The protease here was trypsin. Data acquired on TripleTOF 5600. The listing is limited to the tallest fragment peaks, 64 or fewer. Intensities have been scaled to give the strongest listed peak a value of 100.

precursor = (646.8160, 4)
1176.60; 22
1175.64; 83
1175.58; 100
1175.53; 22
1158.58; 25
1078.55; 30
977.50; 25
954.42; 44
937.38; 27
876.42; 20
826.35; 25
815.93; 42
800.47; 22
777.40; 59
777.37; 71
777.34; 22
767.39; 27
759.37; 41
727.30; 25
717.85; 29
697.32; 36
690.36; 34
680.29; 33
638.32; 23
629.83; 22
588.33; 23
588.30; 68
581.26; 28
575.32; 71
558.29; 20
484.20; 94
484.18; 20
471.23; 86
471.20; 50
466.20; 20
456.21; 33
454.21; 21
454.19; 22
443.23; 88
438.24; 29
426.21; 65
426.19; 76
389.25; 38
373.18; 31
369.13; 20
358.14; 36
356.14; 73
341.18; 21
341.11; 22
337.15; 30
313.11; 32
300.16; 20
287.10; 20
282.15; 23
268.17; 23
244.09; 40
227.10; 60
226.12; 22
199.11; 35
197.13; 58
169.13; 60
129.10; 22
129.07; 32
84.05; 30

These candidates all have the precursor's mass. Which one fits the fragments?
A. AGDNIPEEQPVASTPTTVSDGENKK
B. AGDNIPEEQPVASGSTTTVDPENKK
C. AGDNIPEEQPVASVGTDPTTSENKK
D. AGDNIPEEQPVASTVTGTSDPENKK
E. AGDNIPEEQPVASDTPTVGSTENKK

Option A: AGDNIPEEQPVASTPTTVSDGENKK. Ion types: b and y; matched: 17 for A, 11 for B, 11 for C, 13 for D and 11 for E.

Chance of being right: 99%
Fragment annotation: 84.05 imm E-18 | 129.07 b2 | 129.10 y1-18 | 169.13 internal PV-28 | 197.13 internal PV | 199.11 internal TP | 227.10 internal PE | 244.09 b3 | 268.17 internal PVA | 287.10 internal GDN | 341.11 b4-17 | 356.14 internal PEE | 389.25 y3 | 426.21 y12^3 | 454.19 b5-17 | 471.23 b5 | 484.20 internal PEEQ | 558.29 y5-17 | 575.32 y5 | 581.26 internal PEEQP | 588.30 y11^2 | 629.83 y12-18^2 | 680.29 b7-17 | 697.32 b7 | 717.85 y14^2 | 759.37 y7-18 | 767.39 y15^2 | 777.37 y7 | 815.93 y16^2 | 826.35 b8 | 937.38 b9-17 | 954.42 b9 | 977.50 y9 | 1078.55 y10 | 1158.58 y11-17 | 1175.58 y11